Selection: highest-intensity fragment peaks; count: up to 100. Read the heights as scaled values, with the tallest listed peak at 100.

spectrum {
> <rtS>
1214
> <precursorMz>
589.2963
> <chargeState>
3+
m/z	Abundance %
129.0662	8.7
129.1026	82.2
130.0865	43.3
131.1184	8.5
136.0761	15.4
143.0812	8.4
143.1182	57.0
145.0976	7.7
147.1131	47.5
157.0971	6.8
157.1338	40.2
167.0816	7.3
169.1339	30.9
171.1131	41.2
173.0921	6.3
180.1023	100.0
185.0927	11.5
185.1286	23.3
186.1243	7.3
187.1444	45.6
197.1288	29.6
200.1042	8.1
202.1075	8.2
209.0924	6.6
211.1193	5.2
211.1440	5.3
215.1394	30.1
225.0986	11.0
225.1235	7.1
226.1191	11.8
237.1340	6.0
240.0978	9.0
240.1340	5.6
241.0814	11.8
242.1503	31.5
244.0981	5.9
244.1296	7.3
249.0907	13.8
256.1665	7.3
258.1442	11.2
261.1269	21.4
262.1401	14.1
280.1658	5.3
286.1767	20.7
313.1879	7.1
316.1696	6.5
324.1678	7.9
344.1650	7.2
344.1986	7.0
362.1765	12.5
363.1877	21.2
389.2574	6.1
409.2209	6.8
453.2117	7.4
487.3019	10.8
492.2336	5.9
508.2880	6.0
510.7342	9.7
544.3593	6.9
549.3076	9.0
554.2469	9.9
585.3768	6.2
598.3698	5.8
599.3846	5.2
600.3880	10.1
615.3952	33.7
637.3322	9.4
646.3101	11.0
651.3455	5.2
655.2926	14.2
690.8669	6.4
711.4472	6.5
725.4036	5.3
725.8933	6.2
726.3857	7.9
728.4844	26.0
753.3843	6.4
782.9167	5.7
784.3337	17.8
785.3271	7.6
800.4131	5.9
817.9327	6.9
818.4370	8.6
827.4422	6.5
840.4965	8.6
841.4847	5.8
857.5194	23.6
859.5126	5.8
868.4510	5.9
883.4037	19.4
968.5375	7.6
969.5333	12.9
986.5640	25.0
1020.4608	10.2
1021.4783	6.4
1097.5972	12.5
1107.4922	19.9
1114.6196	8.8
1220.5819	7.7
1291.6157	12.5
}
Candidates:
#1 IM(ox)TIAISHVEYETDK: near certain, 99%
Formula: C77H124N18O27S
Monoisotopic mass: 1764.8604 Da
Error: +3.8 ppm
Backbone bonds with an ion: 13 of 14
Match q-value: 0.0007
Protein match: Elongation factor Tu (tufB, A0A0K2G9S8)
Residues: 65-79
Taxon: Nitrospira moscoviensis
Observed mass: 1764.867 Da
Order taken from the database: I1-M2
Fragment assignments:
ion	m/z
y(1)-H2O	129.1026
y(1)	147.1131
y(1)-NH3	130.0865
b(2)-CH4SO	197.1288
b(2)	261.1269
y(3)	363.1877
internal TIA	286.1767
y(9)	1107.4922
y(7)	883.4037
y(6)	784.3337
immonium Y	136.0761
y(5)	655.2926
y(2)	262.1401
b(3)	362.1765
y(11)	1291.6157
y(11)++	646.3101
y(8)	1020.4608
y(9)++	554.2469
y(8)++	510.7342
internal SHV	324.1678
y(10)	1220.5819
internal SHVE	453.2117
y(2)-H2O	244.1296
b(3)-H2O	344.1650
internal AISH	409.2209
y(13)++	753.3843
y(3)-H2O++	173.0921
y(4)	492.2336

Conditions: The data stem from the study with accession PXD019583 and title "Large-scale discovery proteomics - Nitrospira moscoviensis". This one is from Nitrospira moscoviensis. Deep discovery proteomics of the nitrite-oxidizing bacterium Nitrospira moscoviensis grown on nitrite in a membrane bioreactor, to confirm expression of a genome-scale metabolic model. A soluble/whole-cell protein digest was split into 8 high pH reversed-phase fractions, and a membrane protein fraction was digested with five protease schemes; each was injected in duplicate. Recorded for this sample: strain: M-1; genome: NZ_CP011801.1; material: cells; medium: NOB mineral salts medium with nitrite; setting: membrane bioreactor, steady state; extract: membrane protein fraction (DDM solubilised). Peptides were generated by digestion with trypsin. Acquisition instrument: Q Exactive.